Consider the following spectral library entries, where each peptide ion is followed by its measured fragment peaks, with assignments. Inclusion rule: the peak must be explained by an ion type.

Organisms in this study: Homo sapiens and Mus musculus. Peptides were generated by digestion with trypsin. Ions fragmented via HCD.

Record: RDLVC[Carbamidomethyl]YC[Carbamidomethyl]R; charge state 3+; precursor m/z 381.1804
112.087 6 immonium R-NH3
133.043 51 immonium C(cam)
136.076 23 immonium Y
157.109 2 y1-H2O
158.093 7 y1-NH3
175.119 30 y1
255.108 5 b2-NH3
272.135 84 b2
296.107 12 internal C[Carbamidomethyl]Y-CO
318.123 17 y2-NH3
324.101 7 internal C[Carbamidomethyl]Y
335.150 30 y2
357.225 26 a3
385.220 100 b3
456.294 30 a4
484.289 41 b4
498.213 55 y3
641.220 8 y4-NH3
658.244 56 y4
Reliability: 0.99

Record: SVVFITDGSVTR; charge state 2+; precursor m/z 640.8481
120.081 54 immonium F
159.113 70 a2
173.129 93 internal VT-CO
175.120 27 y1
183.113 10 internal VT-H2O
187.108 100 b2
187.144 7 internal IT-CO
197.129 13 internal IT-H2O
201.124 62 internal VT
215.139 18 internal IT
217.082 8 internal TD
219.150 29 internal VF-CO
226.119 7 internal GSV-H2O
244.130 8 internal GSV
247.144 27 internal VF
268.165 7 b3-H2O
286.176 55 b3
433.244 13 b4
519.289 45 y5
634.316 23 y6
735.364 80 y7
848.450 58 y8
995.516 62 y9
1094.584 18 y10
Reliability: 0.99

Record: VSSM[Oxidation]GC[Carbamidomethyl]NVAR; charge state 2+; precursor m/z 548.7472
133.044 10 immonium C(cam)
158.093 10 y1-NH3
159.113 37 a2
169.098 14 b2-H2O
175.120 52 y1
187.108 26 b2
235.074 13 internal SM[Oxidation]
246.156 27 y2
256.128 15 b3-H2O
345.225 6 y3
403.163 8 b4-H2O
412.182 11 y7++
423.699 10 y8-CH4SO++
455.697 6 y8++
459.267 15 y4
619.299 23 y5
676.321 100 y6
823.357 15 y7
846.391 29 y8-CH4SO
910.390 18 y8
933.417 28 y9-CH4SO
997.423 27 y9
Reliability: 0.99

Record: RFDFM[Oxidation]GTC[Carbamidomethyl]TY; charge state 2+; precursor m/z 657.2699
120.081 53 immonium F
133.044 24 immonium C(cam)
136.076 100 immonium Y
182.081 56 y1
283.129 39 y2
357.157 17 b5++
419.204 20 b3
566.273 22 b4
713.312 21 b5
770.329 11 b6
843.385 11 a7
853.364 11 b7-H2O
871.379 31 b7
Reliability: 0.99